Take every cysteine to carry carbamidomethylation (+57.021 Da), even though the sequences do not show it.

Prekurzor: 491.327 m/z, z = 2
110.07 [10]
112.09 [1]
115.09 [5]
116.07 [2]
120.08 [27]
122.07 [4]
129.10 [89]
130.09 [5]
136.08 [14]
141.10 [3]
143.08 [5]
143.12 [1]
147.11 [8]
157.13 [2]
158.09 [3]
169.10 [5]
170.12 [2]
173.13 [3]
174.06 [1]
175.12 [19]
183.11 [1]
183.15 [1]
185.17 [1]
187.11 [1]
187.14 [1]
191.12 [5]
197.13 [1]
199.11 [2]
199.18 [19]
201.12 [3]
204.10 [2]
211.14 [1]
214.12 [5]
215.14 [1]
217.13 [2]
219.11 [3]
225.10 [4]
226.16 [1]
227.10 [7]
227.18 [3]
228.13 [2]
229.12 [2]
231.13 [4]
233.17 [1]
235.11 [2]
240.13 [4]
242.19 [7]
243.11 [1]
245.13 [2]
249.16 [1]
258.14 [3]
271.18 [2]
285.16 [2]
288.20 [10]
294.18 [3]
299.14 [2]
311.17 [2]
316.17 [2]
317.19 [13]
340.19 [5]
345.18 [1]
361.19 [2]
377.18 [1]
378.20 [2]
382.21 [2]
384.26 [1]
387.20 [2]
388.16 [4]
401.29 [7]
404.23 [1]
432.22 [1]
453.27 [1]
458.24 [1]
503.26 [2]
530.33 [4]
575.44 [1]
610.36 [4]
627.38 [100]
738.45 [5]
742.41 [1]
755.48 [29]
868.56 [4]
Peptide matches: {"LLKPEILR": "almost certain"}
Mods: none | Protein: RNA helicase (LOC118274820, A0A2H1VKS8) | Taxon: Spodoptera frugiperda | Termini: one end was not made by the enzyme | Stretches of unproven order: none
Fragment annotation:
mz,ion
627.38,y5
755.48,y6
199.18,a2
175.12,y1
288.20,y2
401.29,y3
242.19,internal LK
227.10,internal PE
340.19,internal PEI
738.45,y6-NH3
610.36,y5-NH3
868.56,y7
530.33,y4
227.18,b2
158.09,y1-NH3
271.18,y2-NH3
199.11,internal PE-CO
226.16,internal KP
112.09,imm. R-NH3
453.27,internal PEIL
384.26,y3-NH3

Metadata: The study's record names Spodoptera frugiperda and Trichoplusia ni. Enzymatic digestion was performed using trypsin. Fragments with a clear isotope pattern were recalculated as singly charged ions.